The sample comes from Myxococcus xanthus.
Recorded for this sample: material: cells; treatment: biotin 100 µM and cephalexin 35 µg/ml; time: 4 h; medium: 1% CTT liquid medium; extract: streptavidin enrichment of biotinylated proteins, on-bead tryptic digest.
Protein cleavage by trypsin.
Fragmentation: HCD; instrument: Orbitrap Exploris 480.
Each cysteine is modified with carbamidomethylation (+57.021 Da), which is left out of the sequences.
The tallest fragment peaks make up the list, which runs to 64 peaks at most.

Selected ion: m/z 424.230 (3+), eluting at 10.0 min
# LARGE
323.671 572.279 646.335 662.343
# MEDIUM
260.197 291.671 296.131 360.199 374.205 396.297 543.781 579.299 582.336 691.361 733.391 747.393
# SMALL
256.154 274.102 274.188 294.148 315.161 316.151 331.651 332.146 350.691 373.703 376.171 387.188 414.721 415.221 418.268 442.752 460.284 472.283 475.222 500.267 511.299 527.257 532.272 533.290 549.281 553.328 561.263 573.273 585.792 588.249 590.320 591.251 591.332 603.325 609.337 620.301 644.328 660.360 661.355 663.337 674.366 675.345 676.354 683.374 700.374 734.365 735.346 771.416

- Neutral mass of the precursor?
  It is 1269.668 Da, since (m/z − 1.00728) × 3 gives that value.

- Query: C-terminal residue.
  R = arginine.

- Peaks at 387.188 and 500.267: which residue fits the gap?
  Gap: 113.079 | Match: leucine or isoleucine (L/I) | Residue mass: 113.084

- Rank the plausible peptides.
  {"IASDLAKPN[Deamidated]GQR": "98%"}

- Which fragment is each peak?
  * 350.691 = y6++
* 360.199 = y3
* 387.188 = b4
* 442.752 = y8++
* 475.222 = y4
* 500.267 = b5
* 543.781 = y10++
* 572.279 = y5
* 579.299 = y11++
* 700.374 = y6
* 771.416 = y7

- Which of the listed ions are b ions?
  b4 and b5.